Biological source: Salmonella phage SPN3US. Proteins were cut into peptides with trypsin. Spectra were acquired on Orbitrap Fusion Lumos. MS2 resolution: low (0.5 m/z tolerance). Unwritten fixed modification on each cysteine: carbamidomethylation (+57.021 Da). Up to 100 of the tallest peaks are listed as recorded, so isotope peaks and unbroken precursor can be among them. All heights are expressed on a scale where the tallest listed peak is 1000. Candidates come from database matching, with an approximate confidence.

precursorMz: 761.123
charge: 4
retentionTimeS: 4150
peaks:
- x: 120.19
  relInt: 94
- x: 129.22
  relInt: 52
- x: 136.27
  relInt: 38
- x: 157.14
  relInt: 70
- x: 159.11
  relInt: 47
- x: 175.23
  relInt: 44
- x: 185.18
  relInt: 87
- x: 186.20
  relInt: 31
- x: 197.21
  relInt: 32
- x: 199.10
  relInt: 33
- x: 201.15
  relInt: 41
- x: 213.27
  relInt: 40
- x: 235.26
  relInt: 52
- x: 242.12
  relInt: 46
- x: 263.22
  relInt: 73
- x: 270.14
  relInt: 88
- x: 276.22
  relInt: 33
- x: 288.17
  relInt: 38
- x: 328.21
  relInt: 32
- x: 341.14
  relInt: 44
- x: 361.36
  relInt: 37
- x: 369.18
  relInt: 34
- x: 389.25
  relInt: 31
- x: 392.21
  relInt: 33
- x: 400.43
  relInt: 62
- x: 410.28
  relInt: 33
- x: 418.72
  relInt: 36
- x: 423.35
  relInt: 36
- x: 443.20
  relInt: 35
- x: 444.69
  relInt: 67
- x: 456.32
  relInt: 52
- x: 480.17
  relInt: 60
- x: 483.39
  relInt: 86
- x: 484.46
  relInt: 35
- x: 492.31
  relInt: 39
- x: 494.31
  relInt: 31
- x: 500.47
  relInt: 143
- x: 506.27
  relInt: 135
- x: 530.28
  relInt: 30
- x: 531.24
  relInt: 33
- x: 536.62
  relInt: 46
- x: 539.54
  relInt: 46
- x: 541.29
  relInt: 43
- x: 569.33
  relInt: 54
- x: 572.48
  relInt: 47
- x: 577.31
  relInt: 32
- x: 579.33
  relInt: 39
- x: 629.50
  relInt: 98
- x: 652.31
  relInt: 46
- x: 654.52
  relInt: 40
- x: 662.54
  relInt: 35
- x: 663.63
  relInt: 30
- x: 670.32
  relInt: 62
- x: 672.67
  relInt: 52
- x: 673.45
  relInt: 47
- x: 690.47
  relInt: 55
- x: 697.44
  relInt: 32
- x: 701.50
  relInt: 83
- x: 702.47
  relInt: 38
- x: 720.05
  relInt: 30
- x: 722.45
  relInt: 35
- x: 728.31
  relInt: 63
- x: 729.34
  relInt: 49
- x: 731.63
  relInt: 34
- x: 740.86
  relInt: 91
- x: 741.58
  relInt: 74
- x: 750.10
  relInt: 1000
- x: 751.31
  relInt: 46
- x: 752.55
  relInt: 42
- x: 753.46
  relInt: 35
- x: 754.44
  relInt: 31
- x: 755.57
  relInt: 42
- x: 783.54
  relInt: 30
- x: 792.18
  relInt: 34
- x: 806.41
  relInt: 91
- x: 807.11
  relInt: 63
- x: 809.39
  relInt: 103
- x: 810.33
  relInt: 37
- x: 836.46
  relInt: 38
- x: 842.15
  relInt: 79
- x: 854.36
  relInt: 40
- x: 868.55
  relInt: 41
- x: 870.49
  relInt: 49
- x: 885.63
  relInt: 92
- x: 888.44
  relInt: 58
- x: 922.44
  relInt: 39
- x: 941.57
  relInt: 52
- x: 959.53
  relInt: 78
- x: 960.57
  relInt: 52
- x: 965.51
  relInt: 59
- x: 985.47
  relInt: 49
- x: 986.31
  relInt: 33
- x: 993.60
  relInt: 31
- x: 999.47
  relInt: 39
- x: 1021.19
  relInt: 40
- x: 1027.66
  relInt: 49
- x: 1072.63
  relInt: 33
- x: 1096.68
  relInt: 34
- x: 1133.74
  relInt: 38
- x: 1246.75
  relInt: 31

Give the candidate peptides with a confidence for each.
{"IAPDDGALTFAAESALPGSPTHISTDHHGR": "99%"}

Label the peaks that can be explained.
120.19 = immonium F | 175.23 = y1 | 185.18 = b2 | 369.18 = y3 | 506.27 = y4 | 569.33 = b6 | 629.50 = y11 2+ | 701.50 = y13 2+ | 722.45 = y6 | 750.10 = y14 2+ | 806.41 = y15 2+ | 809.39 = y7 | 810.33 = y7 iso1 | 854.36 = b9 | 885.63 = y17 2+ | 922.44 = y8 | 1072.63 = b11

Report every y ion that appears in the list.
y1, y3, y4, y6, y7, y8, y11, y13, y14, y15 and y17.